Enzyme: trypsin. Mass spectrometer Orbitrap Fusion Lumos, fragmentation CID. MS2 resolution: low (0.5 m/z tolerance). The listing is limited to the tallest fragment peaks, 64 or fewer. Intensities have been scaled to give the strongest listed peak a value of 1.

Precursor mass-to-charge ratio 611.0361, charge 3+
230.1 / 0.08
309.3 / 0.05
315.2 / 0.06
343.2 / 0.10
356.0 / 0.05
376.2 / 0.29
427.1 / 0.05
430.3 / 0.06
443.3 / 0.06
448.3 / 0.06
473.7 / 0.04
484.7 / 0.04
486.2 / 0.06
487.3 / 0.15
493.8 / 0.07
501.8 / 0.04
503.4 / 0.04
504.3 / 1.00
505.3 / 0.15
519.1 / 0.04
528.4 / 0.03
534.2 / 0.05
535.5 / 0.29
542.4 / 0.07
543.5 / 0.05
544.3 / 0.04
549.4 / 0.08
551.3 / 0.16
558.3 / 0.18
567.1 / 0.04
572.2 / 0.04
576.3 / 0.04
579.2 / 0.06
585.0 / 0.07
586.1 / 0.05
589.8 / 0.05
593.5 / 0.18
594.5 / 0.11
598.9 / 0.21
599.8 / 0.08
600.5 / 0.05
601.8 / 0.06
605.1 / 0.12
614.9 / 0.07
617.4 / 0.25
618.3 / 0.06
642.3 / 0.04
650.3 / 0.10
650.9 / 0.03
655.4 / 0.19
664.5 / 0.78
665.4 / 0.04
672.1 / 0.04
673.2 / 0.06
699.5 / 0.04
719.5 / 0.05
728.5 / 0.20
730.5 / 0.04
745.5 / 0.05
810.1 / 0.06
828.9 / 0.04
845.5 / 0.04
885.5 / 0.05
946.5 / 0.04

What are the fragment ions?
y1 376.2, y6 2+ 473.7, y2-NH3 487.3, b7 2+ 493.8, y2 504.3, y2 isotope 505.3, b8 2+ 551.3, b9-H2O 2+ 598.9, parent-H2O 3+ 605.1, y3 617.4, y3 isotope 618.3, b10-H2O 2+ 655.4, b10 2+ 664.5, b4 699.5, b11 2+ or a5 728.5, y4 730.5, y9 2+ 745.5, y5 845.5, b6 885.5, y6 946.5

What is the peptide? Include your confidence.
LVEK[+229.1629]GETDLIQK[+229.1629] (secure)

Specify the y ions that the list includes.
y1, y2, y3, y4, y5, y6 and y9.

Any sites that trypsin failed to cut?
Missed cleavage count: 1; located after K4.

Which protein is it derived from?
Leucine-rich PPR motif-containing protein, mitochondrial (LRPPRC, P42704), residues 865 to 876.

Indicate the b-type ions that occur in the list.
b4, b6, b7, b8 and b10.